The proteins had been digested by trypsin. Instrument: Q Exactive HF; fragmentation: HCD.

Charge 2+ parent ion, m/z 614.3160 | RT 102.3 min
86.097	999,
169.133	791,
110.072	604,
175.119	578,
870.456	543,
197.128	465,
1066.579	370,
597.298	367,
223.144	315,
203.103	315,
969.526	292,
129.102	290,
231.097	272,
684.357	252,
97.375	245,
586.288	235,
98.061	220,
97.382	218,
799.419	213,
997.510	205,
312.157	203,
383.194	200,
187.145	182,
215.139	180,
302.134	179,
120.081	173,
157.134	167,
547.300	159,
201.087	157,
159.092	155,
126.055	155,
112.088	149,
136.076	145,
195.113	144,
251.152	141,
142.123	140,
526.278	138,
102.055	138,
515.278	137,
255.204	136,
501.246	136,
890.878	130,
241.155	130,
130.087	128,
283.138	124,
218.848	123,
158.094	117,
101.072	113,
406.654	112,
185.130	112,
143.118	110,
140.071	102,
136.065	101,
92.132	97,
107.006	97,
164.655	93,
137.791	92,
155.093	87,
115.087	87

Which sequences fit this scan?
TEAELHQMIR
Confidence: 98%
Next best: none

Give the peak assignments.
175.119 (y1); 547.300 (y4); 684.357 (y5); 997.510 (y8); 231.097 (b2); 302.134 (b3); 158.094 (y1-NH3); 203.103 (a2); 86.097 (immonium L/I); 101.072 (immonium Q); 102.055 (immonium E); 110.072 (immonium H); 112.088 (immonium R-NH3)

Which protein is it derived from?
EF-hand domain-containing protein (CHLRE_03g178350v5, A0A2K3DXK0), residues 52 to 61.

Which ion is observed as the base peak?
That peak, m/z 86.097, is immonium L/I: the immonium ion of leucine or isoleucine.